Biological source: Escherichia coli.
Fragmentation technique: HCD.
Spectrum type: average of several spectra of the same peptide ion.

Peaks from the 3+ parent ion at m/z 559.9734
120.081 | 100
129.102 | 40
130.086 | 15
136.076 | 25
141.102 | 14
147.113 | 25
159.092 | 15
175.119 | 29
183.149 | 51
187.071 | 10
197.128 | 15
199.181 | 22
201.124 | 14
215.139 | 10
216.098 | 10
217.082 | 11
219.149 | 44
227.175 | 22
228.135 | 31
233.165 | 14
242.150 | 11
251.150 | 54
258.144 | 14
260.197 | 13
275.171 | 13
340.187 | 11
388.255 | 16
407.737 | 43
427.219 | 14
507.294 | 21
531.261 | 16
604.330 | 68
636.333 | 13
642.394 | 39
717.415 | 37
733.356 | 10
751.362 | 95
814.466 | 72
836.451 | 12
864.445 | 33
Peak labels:
- 129.102: y1-H2O
- 130.086: y1-NH3
- 147.113: y1
- 201.124: int. LS
- 217.082: int. SE
- 242.150: int. LQ
- 258.144: y2-NH3
- 275.171: y2
- 340.187: int. PLE
- 388.255: y3
- 407.737: y7^2
- 427.219: int. PLSE
- 507.294: b5
- 604.330: y5
- 636.333: b6
- 717.415: y6
- 733.356: b7-H2O
- 751.362: b7
- 814.466: y7
- 836.451: a8
- 864.445: b8
Shortlist:
#1 Q[Gln->pyro-Glu]GKPLEDLPLSELQK (very strong)
Mods: cyclisation to pyroglutamate on Q1; Protein match: Argininosuccinate lyase (argH, P11447)